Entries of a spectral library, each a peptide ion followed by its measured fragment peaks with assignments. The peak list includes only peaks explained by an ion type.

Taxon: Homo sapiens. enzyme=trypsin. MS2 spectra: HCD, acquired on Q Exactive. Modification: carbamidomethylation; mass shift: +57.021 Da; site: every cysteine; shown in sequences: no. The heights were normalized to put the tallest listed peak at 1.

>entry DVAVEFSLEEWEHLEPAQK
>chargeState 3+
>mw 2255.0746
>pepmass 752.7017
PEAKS
187.108	1.000 a2
215.102	0.805 b2
286.139	0.794 b3
443.261	0.610 y4
871.922	0.377 y14²⁺
936.444	0.363 y15²⁺
798.388	0.269 y13²⁺
1021.497	0.224 y17²⁺
985.982	0.150 y16²⁺
171.113	0.150 internal-VA
1137.569	0.143 y9
822.444	0.128 y7
927.440	0.125 y15-H2O²⁺
1266.613	0.123 y10
385.208	0.116 b4
572.303	0.109 y5
1395.653	0.100 y11
698.330	0.100 y11²⁺
951.492	0.096 y8
201.123	0.090 internal-SL
229.118	0.087 internal-VE
300.155	0.087 internal-AVE
754.872	0.086 y12²⁺
297.156	0.084 internal-PAQ
685.387	0.083 y6
258.144	0.062 a3
275.172	0.062 y2
357.211	0.051 a4
514.254	0.050 b5
169.097	0.049 internal-PA
Estimated confidence: 99%

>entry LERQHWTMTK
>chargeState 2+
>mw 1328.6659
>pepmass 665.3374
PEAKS
656.334	1.000 precursor-H2O²⁺
248.160	0.790 y2
476.244	0.543 b7²⁺
583.282	0.518 b9-H2O²⁺
1082.519	0.512 b8
104.053	0.478 M immonium
592.288	0.478 b9²⁺
850.428	0.457 b6
541.763	0.456 b8²⁺
480.249	0.454 y4
379.201	0.403 y3
147.113	0.359 y1
129.102	0.313 y1-H2O
544.276	0.284 y8²⁺
951.479	0.275 b7
467.238	0.229 b7-H2O²⁺
532.759	0.202 b8-H2O²⁺
230.149	0.195 y2-H2O
425.718	0.174 b6²⁺
1054.520	0.152 a8
1183.574	0.148 b9
130.086	0.136 y1-NH3
822.435	0.118 a6
159.092	0.116 W immonium
399.234	0.110 b3
Estimated confidence: 99%